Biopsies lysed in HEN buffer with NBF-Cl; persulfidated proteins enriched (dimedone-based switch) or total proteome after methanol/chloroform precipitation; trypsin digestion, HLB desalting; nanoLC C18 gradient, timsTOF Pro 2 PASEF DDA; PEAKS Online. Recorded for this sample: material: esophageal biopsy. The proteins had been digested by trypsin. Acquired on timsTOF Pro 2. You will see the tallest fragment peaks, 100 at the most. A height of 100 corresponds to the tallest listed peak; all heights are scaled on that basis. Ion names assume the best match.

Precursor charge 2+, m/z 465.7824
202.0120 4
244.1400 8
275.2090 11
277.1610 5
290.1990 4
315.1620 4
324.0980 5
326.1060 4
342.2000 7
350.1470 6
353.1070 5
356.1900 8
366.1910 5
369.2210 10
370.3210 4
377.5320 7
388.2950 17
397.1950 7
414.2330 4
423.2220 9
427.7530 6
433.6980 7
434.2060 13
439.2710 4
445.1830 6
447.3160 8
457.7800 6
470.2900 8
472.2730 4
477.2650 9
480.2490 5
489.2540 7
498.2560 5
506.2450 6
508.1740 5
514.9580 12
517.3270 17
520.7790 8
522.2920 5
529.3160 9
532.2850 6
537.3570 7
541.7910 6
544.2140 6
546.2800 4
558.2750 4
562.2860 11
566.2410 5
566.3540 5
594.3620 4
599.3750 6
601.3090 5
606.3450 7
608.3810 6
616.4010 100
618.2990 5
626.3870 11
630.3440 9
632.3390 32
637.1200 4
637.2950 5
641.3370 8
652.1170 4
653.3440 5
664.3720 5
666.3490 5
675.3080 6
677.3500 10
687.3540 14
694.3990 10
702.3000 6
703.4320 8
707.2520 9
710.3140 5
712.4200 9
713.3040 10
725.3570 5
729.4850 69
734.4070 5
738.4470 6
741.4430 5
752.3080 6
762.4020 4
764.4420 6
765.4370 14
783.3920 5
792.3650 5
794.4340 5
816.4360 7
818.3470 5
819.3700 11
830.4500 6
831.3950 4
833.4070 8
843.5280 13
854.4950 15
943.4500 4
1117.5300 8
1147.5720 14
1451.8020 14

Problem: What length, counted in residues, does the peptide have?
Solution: A total of 8 residues.

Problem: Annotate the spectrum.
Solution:
- 275.2090: y2
- 388.2950: y3
- 517.3270: y4
- 616.4010: y5
- 729.4850: y6
- 843.5280: y7
- 315.1620: b3
- 414.2330: b4
- 599.3750: y5-NH3
- 342.2000: int. IVE

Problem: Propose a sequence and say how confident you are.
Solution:
  SNIVELKK	0.99

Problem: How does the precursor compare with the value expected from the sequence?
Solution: The calculated m/z comes out at 465.7846, for an error of -4.7 ppm.